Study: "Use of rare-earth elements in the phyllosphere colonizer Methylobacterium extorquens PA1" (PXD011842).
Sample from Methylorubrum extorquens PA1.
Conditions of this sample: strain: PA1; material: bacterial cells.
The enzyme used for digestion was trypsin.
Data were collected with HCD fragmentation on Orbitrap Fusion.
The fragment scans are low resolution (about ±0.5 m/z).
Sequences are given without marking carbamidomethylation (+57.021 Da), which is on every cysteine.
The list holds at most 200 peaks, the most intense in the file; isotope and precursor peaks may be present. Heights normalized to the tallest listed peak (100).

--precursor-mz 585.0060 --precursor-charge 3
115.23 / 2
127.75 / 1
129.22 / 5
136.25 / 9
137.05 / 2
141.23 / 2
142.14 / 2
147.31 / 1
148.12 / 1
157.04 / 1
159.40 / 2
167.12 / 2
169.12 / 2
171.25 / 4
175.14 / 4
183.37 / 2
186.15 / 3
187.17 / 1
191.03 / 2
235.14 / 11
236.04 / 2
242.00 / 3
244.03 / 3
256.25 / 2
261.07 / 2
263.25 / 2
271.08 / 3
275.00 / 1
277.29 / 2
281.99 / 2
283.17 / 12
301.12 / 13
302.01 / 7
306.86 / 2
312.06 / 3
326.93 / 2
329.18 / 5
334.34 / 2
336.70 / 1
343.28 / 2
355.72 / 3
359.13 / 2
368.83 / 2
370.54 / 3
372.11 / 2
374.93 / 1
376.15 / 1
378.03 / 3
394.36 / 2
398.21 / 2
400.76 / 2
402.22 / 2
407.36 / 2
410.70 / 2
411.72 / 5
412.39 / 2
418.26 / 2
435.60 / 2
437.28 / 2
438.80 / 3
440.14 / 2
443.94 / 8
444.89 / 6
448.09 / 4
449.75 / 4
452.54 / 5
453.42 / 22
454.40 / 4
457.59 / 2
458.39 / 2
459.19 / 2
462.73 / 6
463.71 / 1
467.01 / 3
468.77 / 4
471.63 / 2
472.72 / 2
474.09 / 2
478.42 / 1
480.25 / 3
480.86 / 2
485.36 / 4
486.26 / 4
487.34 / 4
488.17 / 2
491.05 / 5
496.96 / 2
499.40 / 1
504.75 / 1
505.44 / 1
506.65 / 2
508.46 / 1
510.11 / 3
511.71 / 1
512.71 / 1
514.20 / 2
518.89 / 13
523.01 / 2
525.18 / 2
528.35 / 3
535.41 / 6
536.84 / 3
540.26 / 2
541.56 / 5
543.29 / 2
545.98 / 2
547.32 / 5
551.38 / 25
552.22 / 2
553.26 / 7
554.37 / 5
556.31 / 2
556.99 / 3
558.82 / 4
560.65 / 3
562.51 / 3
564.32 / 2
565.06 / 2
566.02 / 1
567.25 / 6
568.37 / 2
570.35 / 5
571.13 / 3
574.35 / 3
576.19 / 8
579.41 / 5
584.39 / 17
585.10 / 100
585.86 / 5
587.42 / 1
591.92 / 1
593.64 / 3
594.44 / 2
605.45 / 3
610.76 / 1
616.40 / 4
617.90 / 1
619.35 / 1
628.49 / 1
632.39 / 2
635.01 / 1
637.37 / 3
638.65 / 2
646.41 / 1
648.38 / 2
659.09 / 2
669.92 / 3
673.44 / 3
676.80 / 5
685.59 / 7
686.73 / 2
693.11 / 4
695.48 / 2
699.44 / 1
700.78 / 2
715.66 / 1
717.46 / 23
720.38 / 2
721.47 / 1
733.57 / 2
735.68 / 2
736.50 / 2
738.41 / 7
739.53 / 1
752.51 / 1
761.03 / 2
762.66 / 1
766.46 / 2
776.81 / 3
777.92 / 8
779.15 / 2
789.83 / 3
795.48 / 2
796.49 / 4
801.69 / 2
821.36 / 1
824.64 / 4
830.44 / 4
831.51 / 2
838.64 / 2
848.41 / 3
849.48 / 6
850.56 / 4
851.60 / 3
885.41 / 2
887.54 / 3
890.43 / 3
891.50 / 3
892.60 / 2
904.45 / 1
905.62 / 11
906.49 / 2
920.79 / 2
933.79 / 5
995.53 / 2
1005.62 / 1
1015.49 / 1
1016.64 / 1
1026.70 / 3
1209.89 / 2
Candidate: TPGKGPTVGKITEAQLR (good)
Elemental formula: C76H133N23O24
Calculated monoisotopic mass: 1751.9894 Da
Precursor error: +3.9 ppm
Share of listed intensity explained: 17%
Bond coverage: 11 of 16
From protein: Large ribosomal subunit protein uL11 (rplK, A9W8M0)
Protein's organism: Methylorubrum extorquens
Precursor neutral mass: 1751.996 Da
Assigned peaks:
175.14,y1
487.34,y4
616.40,y5
717.46,y6
830.44,y7
1015.49,y9
685.59,y13^2
777.92,y15^2
551.38,y16^3
256.25,b3
738.41,b8
795.48,b9
518.89,b11^2
453.42,b10-H2O^2
488.17,y4 M+1
739.53,b8 M+1
831.51,y7 M+1